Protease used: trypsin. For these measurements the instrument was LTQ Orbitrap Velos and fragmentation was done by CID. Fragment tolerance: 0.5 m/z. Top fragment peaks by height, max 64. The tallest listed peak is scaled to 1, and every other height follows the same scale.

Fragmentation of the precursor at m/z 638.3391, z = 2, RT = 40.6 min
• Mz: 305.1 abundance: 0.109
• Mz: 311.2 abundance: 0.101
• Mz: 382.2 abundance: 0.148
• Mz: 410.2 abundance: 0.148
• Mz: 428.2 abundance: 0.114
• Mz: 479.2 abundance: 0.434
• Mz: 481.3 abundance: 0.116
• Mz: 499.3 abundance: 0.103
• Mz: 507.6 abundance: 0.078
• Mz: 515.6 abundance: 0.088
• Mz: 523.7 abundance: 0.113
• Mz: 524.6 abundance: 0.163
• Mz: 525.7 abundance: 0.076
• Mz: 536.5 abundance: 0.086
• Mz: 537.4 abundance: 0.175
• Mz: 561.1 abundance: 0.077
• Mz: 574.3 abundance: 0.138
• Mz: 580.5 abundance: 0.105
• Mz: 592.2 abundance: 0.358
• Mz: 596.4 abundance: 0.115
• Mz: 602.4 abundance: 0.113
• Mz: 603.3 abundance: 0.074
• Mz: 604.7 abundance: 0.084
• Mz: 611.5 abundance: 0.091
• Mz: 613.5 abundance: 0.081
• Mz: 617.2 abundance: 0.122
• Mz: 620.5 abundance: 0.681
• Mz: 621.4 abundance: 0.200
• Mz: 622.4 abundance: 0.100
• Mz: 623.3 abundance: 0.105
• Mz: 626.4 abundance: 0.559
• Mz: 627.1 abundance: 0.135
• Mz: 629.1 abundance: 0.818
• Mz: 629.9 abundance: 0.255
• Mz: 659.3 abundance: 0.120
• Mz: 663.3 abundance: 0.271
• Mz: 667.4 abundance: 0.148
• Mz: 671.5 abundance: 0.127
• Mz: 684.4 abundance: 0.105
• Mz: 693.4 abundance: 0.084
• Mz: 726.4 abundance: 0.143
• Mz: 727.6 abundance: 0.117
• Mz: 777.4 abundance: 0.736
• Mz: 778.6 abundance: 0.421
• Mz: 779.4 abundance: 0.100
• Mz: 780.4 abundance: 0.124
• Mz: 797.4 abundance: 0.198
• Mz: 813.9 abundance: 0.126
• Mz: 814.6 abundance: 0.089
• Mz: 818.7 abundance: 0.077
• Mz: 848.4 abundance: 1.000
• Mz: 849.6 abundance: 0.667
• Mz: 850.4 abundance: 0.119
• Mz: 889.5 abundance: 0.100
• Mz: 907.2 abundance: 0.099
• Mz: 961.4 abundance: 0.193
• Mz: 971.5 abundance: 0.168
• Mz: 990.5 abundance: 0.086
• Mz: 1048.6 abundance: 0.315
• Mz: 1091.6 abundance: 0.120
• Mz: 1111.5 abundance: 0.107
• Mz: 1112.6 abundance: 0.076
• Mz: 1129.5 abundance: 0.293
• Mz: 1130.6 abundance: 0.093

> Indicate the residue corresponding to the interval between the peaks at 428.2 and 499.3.
Taking the difference yields 71.1, in agreement with alanine (A), residue mass 71.0.

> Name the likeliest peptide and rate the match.
  AGVSLANAIC(+71.04)GTK: 99%

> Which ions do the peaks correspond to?
848.4 y8 | 629.1 parent-H2O 2+ | 777.4 y7 | 849.6 y8 13C | 479.2 y4 | 778.6 y7 13C | 592.2 y5 | 1048.6 y10 | 1129.5 b12 | 663.3 y6 | 797.4 b9 | 961.4 y9 | 971.5 b10 | 410.2 b5-H2O | 667.4 b8-NH3 | 574.3 y5-H2O or y11 2+ | 780.4 b9-NH3 | 481.3 y9 2+ or b6-H2O | 596.4 b7-NH3 | 428.2 b5 | 305.1 y3 | 1111.5 b12-H2O | 684.4 b8 | 499.3 b6

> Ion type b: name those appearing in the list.
b5, b6, b8, b9, b10 and b12.

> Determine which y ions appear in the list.
y3, y4, y5, y6, y7, y8, y9 and y10.